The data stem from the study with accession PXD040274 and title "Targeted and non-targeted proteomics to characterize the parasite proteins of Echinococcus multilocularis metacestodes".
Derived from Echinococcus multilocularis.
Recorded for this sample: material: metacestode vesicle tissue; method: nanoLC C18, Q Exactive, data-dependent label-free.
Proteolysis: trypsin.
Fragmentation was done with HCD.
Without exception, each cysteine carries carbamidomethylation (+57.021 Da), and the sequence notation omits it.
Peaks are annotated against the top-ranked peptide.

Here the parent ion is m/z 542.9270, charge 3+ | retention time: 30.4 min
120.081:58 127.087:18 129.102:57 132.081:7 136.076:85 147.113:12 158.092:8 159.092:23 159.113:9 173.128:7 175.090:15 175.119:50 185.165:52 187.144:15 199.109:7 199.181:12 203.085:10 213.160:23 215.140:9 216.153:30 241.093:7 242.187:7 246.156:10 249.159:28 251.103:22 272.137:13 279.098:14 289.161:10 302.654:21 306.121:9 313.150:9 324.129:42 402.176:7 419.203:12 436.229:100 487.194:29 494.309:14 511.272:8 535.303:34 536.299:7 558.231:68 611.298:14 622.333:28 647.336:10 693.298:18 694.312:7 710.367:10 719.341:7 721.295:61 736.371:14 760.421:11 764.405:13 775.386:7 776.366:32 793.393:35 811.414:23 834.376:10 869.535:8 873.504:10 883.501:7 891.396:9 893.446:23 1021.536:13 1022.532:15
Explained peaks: 175.119 y1 | 289.161 y2 | 436.229 y3 | 535.303 y4 | 622.333 y5 | 736.371 y6 | 793.393 y7 | 324.129 b3 | 487.194 b4 | 558.231 b5 | 721.295 b6 | 834.376 b7 | 891.396 b8 | 158.092 y1-NH3 | 272.137 y2-NH3 | 419.203 y3-NH3 | 719.341 y6-NH3 | 775.386 y7-H2O | 776.366 y7-NH3 | 306.121 b3-H2O | 693.298 a6 | 120.081 imm. F | 136.076 imm. Y
Ranking:
* DAHYAYIGNSVFNR (confidence 99%)
Modified residues: none; Formula: C73H103N21O22; Theoretical neutral mass: 1625.7587 Da; Mass error: +0.3 ppm; Intensity explained: 54%; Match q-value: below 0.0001; Protein: Dolichyl-diphosphooligosaccharide--protein glycosyltransferase subunit 2 (EmuJ_000365000, A0A068Y2B5); Protein's organism: Echinococcus multilocularis; Precursor neutral mass: 1625.759 Da; Order taken from the database: D1-H3